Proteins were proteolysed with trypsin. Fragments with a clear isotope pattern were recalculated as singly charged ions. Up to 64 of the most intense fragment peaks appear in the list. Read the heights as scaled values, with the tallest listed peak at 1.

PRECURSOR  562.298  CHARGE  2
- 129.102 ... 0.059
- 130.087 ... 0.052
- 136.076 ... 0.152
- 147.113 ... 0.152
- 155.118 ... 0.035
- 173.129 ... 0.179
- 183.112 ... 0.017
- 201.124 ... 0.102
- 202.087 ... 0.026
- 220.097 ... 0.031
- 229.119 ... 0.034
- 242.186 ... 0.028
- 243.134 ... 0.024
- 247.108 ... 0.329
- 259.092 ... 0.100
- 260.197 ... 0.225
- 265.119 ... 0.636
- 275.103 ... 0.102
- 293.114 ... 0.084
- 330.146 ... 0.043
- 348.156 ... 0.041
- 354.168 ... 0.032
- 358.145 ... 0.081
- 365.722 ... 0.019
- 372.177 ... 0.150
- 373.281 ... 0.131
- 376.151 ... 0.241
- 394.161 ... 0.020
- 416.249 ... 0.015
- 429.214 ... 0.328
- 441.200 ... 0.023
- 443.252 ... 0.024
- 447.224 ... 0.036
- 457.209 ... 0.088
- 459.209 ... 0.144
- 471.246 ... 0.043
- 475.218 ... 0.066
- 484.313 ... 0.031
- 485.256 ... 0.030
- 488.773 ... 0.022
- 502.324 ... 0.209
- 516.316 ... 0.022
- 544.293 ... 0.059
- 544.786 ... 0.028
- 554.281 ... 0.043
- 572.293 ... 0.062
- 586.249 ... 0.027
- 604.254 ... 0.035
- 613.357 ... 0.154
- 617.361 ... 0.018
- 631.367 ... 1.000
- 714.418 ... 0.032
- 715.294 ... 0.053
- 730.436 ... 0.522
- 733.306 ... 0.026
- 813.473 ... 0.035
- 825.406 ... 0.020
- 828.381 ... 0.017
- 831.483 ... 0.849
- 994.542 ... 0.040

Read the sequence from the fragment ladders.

The 2+ precursor ion, m/z 562.298, has neutral mass 1122.581 Da.

Starting from water plus a proton (19.018), the y series reads from the C-terminus:
y1 147.113: +128.095 = K
y2 260.197: +113.084 = L/I
y3 373.281: +113.084 = L/I
y4 502.324: +129.043 = E
y5 631.367: +129.043 = E
y6 730.436: +99.069 = V
y7 831.483: +101.047 = T
y8 994.542: +163.059 = Y
What remains between the final y ion and the whole peptide (MH+)? 129.05 = E

b series, read from the N-terminus, starting from a proton (1.007):
b2 293.114: +292.107 = a gap that fits E + Y (order open)
b3 394.161: +101.047 = T

The assignment is EYTVEEILK, and calculation gives its mass as 1122.581 Da. Note that the steps do not separate L from I.

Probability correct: 0.99
Identified fragments:
129.10,y1-H2O
130.09,y1-NH3
136.08,imm. Y
147.11,y1
173.13,int. TV-CO
183.11,int. TV-H2O
201.12,int. TV
229.12,int. VE
242.19,y2-H2O
243.13,int. EI
259.09,int. EE
260.20,y2
265.12,a2
275.10,b2-H2O
293.11,b2
354.17,int. EEI-H2O
365.72,y6²⁺
372.18,int. EEI
373.28,y3
376.15,b3-H2O
394.16,b3
416.25,y7²⁺
459.21,int. TVEE
471.25,int. VEEI
475.22,b4-H2O
484.31,y4-H2O
488.77,y8-H2O²⁺
502.32,y4
613.36,y5-H2O
631.37,y5
730.44,y6
733.31,b6-H2O
813.47,y7-H2O
831.48,y7
994.54,y8